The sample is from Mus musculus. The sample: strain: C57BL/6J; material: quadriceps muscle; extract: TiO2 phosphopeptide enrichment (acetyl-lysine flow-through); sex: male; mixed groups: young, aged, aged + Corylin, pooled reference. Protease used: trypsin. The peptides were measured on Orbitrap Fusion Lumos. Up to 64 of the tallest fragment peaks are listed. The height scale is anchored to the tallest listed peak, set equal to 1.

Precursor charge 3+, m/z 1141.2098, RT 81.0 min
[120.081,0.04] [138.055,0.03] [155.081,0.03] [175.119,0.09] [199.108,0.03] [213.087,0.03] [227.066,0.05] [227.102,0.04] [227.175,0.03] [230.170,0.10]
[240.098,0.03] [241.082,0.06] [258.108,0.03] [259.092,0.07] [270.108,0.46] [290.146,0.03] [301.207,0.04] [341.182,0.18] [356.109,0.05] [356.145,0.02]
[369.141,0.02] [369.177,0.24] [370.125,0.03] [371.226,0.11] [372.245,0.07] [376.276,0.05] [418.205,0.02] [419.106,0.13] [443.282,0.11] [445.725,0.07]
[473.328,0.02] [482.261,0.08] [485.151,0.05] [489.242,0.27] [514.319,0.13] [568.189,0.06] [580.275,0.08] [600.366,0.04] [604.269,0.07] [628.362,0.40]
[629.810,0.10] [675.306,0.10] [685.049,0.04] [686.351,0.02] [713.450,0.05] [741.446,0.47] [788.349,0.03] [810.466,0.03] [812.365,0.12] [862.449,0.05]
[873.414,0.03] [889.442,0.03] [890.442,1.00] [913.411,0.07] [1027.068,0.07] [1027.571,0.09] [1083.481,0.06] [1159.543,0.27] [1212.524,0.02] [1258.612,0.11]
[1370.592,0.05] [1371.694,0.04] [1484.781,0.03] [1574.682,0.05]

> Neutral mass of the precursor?
A neutral mass of 3420.608 Da follows from (m/z − 1.00728) × 3.

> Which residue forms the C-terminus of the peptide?
Arginine (R).

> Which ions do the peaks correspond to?
y1 at 175.119 | y2 at 290.146 | y3 at 418.205 | y4 at 489.242 | y5 at 604.269 | y6 at 675.306 | y7 at 812.365 | y8 at 913.411 | b1 at 301.207 | b2 at 372.245 | b3 at 443.282 | b4 at 514.319 | b5 at 628.362 | b6 at 741.446 | b7 at 890.442 | b10 at 1159.543 | b11 at 1258.612 | b12 at 1371.694 | b13 at 1484.781 | y10-CH4SO at 1083.481 | y11-CH4SO at 1212.524 | y13-CH4SO at 1370.592 | y15-CH4SO at 1574.682 | b7-NH3 at 873.414 | a5 at 600.366 | a6 at 713.450 | a7 at 862.449 | PG internal at 155.081 | IL internal at 227.175 | ADA internal at 258.108 | PGD internal at 270.108 | PGDV internal at 369.177 | C[+45.9877]PGD internal at 419.106 | PGDVI internal at 482.261 | imm(F) at 120.081 | intact tag at 230.170

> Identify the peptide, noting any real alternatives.
[+229.1629]-AAAANLC[+45.9877]PGDVILAIDGFGTESM[+15.9949]THADAQDR
Confidence: very strong, 99%
Runners-up: n/a